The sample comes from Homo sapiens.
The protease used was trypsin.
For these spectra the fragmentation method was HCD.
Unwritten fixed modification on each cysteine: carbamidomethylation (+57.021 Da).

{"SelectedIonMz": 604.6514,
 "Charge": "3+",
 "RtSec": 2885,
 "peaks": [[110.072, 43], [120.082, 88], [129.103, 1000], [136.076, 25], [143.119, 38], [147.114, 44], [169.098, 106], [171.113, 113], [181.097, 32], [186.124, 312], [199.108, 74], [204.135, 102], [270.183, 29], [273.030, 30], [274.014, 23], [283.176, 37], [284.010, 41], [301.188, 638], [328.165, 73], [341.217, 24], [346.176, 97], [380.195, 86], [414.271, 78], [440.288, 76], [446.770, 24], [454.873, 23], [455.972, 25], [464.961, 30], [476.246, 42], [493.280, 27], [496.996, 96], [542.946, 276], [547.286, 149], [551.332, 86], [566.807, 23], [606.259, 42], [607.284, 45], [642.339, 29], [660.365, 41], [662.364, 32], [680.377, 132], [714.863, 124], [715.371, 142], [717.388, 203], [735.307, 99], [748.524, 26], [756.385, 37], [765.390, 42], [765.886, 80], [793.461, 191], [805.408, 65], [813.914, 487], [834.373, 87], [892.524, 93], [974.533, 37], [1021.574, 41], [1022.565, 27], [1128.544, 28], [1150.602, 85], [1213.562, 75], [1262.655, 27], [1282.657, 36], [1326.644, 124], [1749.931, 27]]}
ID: GKPTFMEEVLEHLPGK
Match confidence: secure, 99%
Modified residues: none | Error: +2.0 ppm | Bond coverage: 13 of 15 | Protein match: Coiled-coil domain-containing protein 112 (CCDC112, Q8NEF3) | Protein positions: 184-199 | Organism: Homo sapiens | Residues whose order the peaks leave open: G1-K2, F5-M6
Annotated peaks: 110.072 [Imm-H] | 120.082 [Imm-F] | 129.103 [y1-H2O+] | 147.114 [y1+] | 169.098 [b2-NH3+] | 171.113 [internal PT-CO] | 181.097 [internal PT-H2O] | 186.124 [b2+] | 199.108 [internal PT] | 204.135 [y2+] | 283.176 [b3+] | 301.188 [y3+] | 328.165 [internal PTF-H2O] | 346.176 [internal PTF] | 380.195 [internal LEH] | 414.271 [y4+] | 446.770 [y8++] | 493.280 [internal LEHL] | 542.946 [y14+++] | 551.332 [y5+] | 566.807 [y10-H2O++] | 606.259 [internal PTFME] | 662.364 [y6-H2O+] | 680.377 [y6+] | 714.863 [y12++] | 735.307 [internal PTFMEE] | 756.385 [b13++] | 765.390 [y13++] | 793.461 [y7+] | 805.408 [y14-NH3++] | 813.914 [y14++] | 892.524 [y8+] | 1021.574 [y9+] | 1150.602 [y10+]